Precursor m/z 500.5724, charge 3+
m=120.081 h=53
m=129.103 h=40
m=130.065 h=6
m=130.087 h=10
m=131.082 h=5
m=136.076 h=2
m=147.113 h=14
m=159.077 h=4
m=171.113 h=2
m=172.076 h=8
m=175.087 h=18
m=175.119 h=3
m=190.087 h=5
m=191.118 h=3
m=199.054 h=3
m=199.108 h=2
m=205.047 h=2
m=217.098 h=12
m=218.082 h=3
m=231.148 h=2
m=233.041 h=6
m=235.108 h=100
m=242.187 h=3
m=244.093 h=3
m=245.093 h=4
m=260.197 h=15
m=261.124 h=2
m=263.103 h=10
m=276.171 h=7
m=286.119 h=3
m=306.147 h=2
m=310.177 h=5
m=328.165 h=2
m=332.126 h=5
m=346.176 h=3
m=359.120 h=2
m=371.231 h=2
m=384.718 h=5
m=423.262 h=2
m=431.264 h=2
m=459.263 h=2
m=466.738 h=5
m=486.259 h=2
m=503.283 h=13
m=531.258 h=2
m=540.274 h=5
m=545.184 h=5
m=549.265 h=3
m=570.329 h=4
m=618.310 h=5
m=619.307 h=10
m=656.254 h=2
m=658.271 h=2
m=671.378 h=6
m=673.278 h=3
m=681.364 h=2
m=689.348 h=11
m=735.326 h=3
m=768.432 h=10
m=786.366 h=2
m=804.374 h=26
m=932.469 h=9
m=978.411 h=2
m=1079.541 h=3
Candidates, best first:
- DFSAFKDADNELK, very high, 99%
Modified residues: none
Source protein: Metal transporter CNNM4 (CNNM4, Q6P4Q7)
Precursor neutral mass: 1498.695 Da
Order not fixed by the main ion series: D1-F2, S3-A4, N10-E11
Assigned peaks:
m=120.081 h=53 "imm. F"
m=129.103 h=40 "y1-H2O"
m=130.065 h=6 "?"
m=130.087 h=10 "y1-NH3"
m=131.082 h=5 "int(SA-CO)"
m=136.076 h=2 "?"
m=147.113 h=14 "y1"
m=159.077 h=4 "int(SA)"
m=171.113 h=2 "?"
m=172.076 h=8 "?"
m=175.087 h=18 "?"
m=175.119 h=3 "?"
m=190.087 h=5 "?"
m=191.118 h=3 "?"
m=199.054 h=3 "?"
m=199.108 h=2 "?"
m=205.047 h=2 "?"
m=217.098 h=12 "?"
m=218.082 h=3 "?"
m=231.148 h=2 "?"
m=233.041 h=6 "?"
m=235.108 h=100 "a2"
m=242.187 h=3 "y2-H2O"
m=244.093 h=3 "int(NE)"
m=245.093 h=4 "b2-H2O"
m=260.197 h=15 "y2"
m=261.124 h=2 "?"
m=263.103 h=10 "b2"
m=276.171 h=7 "int(FK)"
m=286.119 h=3 "?"
m=306.147 h=2 "int(FSA)"
m=310.177 h=5 "?"
m=328.165 h=2 "?"
m=332.126 h=5 "b3-H2O"
m=346.176 h=3 "?"
m=359.120 h=2 "int(DNE)"
m=371.231 h=2 "y3-H2O"
m=384.718 h=5 "?"
m=423.262 h=2 "?"
m=431.264 h=2 "?"
m=459.263 h=2 "?"
m=466.738 h=5 "y8++"
m=486.259 h=2 "y4-NH3"
m=503.283 h=13 "y4"
m=531.258 h=2 "?"
m=540.274 h=5 "y9++"
m=545.184 h=5 "?"
m=549.265 h=3 "?"
m=570.329 h=4 "?"
m=618.310 h=5 "y5"
m=619.307 h=10 "y11++"
m=656.254 h=2 "?"
m=658.271 h=2 "?"
m=671.378 h=6 "?"
m=673.278 h=3 "?"
m=681.364 h=2 "?"
m=689.348 h=11 "y6"
m=735.326 h=3 "?"
m=768.432 h=10 "?"
m=786.366 h=2 "y7-H2O"
m=804.374 h=26 "y7"
m=932.469 h=9 "y8"
m=978.411 h=2 "?"
m=1079.541 h=3 "y9"

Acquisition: Sample from Homo sapiens. The protease used was trypsin. The peptide ions were fragmented by HCD.